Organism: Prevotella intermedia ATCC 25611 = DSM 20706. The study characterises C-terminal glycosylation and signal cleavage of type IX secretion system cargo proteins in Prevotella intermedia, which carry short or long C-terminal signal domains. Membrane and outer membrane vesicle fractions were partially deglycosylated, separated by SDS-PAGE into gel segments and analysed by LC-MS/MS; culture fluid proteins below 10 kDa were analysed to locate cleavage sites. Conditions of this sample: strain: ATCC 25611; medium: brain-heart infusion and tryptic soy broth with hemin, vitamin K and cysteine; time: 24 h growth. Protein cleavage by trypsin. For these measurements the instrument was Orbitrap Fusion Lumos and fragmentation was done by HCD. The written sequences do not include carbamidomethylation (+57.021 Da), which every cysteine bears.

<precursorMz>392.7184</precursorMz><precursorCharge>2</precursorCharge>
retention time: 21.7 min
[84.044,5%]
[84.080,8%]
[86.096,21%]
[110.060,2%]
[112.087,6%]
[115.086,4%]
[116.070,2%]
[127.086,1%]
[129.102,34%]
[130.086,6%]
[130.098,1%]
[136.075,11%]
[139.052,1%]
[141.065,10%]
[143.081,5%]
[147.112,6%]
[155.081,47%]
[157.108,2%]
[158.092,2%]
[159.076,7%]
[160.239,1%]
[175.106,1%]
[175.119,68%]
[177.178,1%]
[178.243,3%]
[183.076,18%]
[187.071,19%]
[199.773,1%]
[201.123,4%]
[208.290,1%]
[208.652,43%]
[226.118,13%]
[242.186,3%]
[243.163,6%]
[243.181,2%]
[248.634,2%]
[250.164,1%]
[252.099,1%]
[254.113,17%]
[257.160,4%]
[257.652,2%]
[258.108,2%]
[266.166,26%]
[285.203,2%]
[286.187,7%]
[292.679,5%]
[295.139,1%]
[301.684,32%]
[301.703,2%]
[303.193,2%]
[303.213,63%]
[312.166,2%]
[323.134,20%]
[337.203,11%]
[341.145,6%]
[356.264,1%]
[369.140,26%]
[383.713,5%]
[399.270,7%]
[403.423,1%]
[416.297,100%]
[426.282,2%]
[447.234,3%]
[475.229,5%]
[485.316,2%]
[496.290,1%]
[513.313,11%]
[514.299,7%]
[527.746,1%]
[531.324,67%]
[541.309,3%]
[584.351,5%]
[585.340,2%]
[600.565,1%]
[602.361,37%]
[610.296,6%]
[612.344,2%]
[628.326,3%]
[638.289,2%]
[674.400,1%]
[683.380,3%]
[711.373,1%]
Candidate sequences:
- (pyro)-QAADLKR | 99%
PTMs: cyclisation to pyroglutamate on the N-terminus; Mass error: -2.1 ppm; Explained intensity: 76%; Bond coverage: 6 of 6; Observed mass: 783.422 Da
Annotation: {"a1": 84.04, "imm(K-17)": 84.08, "imm(L/I)": 86.10, "imm(R-17)": 112.09, "internal AA-28": 115.09, "internal AA": 143.08, "a2": 155.08, "y1-18": 157.11, "y1-17": 158.09, "internal AD-28": 159.08, "y1": 175.12, "b2": 183.08, "internal AD": 187.07, "a3": 226.12, "internal LK": 242.19, "b3": 254.11, "y4-18^2": 257.16, "y4-17^2": 257.65, "internal AAD": 258.11, "y4^2": 266.17, "y2-18": 285.20, "y2-17": 286.19, "y5-18^2": 292.68, "y5^2": 301.68, "y2": 303.21, "y6^2": 337.20, "a4": 341.15, "b4": 369.14, "prec-18^2": 383.71, "y3-17": 399.27, "y3": 416.30, "y4-18": 513.31, "y4-17": 514.30, "y4": 531.32, "y5-18": 584.35, "y5-17": 585.34, "y5": 602.36}